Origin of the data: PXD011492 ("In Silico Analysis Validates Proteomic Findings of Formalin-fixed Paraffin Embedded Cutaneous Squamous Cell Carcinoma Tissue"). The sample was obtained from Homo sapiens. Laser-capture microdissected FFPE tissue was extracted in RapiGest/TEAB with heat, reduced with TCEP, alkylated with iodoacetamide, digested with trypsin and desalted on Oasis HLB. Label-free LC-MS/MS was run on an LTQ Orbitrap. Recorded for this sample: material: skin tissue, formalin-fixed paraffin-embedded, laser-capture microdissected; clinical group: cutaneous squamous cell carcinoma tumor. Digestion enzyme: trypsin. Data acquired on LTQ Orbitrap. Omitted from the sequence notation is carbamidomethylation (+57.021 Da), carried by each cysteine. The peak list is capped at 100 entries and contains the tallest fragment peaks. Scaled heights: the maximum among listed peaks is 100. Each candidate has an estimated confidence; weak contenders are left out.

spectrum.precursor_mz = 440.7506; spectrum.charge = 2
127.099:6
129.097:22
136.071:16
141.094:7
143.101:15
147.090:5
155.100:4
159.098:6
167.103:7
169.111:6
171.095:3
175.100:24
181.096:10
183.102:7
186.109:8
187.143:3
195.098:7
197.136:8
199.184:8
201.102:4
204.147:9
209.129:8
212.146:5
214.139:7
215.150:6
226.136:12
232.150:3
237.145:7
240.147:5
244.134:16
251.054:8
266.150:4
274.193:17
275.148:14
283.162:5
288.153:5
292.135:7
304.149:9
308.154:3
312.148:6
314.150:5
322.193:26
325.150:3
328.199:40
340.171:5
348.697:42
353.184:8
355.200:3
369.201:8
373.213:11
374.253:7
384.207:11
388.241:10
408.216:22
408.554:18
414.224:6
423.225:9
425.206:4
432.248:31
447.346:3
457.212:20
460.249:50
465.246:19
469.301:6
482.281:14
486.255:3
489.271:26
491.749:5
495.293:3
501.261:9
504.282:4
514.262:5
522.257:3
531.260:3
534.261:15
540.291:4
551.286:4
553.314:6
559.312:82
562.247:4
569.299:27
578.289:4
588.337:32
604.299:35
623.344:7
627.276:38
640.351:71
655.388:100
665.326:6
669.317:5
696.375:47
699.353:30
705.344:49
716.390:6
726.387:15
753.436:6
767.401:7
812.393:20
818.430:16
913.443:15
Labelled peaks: 274.193 y2 | 460.249 y4 | 559.312 y5 | 696.375 y6 | 348.697 y6^2 | 767.401 y7 | 384.207 y7^2 | 322.193 b3 | 340.171 y6-17^2 | 432.248 prec-17^2
Best hit: LAHVGEVR
How sure: 95%
Mods: none; Elemental formula: C38H65N13O11; Calculated mass: 879.4926 Da; Precursor error: -6.8 ppm; Intensity explained: 22%; Bonds covered: 5 of 7; Source protein: Serpin B9 (SERPINB9, P50453); Position in protein: 206-213; Precursor neutral mass: 879.487 Da; Order not fixed by the main ion series: G5-E6, V7-R8